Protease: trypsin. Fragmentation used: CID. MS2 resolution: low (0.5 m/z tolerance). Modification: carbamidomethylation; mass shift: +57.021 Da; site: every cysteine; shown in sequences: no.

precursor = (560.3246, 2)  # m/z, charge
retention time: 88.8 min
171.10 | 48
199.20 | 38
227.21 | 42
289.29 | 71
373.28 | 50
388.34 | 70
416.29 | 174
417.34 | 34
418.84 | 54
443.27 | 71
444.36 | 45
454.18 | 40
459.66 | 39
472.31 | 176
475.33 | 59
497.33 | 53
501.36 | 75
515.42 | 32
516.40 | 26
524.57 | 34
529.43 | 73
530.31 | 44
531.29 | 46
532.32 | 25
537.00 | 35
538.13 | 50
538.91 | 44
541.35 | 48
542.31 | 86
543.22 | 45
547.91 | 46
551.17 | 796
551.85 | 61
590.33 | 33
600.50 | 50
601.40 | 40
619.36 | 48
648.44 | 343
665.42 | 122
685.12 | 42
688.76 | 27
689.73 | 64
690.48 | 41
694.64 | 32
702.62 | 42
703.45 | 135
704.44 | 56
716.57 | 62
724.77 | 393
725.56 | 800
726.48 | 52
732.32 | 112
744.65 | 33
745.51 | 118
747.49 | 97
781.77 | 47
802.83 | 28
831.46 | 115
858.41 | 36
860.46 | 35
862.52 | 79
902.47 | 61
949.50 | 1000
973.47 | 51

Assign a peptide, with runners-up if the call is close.
  AVSDVFIVAAK (99%)

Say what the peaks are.
m/z 171.10: b2
m/z 289.29: y3
m/z 373.28: b4
m/z 388.34: y4
m/z 454.18: b5-H2O
m/z 472.31: b5
m/z 475.33: y9++
m/z 501.36: y5
m/z 551.17: precursor-H2O++
m/z 619.36: b6
m/z 648.44: y6
m/z 732.32: b7
m/z 747.49: y7
m/z 831.46: b8
m/z 862.52: y8
m/z 902.47: b9
m/z 949.50: y9
m/z 973.47: b10